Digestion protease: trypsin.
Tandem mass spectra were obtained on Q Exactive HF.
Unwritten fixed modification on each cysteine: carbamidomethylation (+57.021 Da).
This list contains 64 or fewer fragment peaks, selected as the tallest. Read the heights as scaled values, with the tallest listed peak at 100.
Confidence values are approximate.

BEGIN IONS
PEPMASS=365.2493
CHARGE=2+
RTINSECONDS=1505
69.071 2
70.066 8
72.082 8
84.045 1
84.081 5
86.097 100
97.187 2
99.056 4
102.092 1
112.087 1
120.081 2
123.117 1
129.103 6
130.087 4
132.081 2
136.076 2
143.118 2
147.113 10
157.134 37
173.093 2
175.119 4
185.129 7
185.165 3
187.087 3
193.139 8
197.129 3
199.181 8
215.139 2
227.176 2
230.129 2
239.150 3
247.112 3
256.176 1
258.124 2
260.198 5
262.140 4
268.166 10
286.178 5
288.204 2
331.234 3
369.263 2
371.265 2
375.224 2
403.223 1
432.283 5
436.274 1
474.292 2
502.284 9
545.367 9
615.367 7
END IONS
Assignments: 147.11 = y1, 260.20 = y2, 331.23 = y3, 545.37 = y5, 185.13 = b2, 286.18 = b3, 129.10 = y1-18, 130.09 = y1-17, 268.17 = b3-18, 157.13 = a2, 173.09 = int(AT), 197.13 = int(TL-18), 215.14 = int(TL), 84.08 = imm K-17, 86.10 = imm L/I
Best match: LATLALK - 0.55
Observed mass: 728.484 Da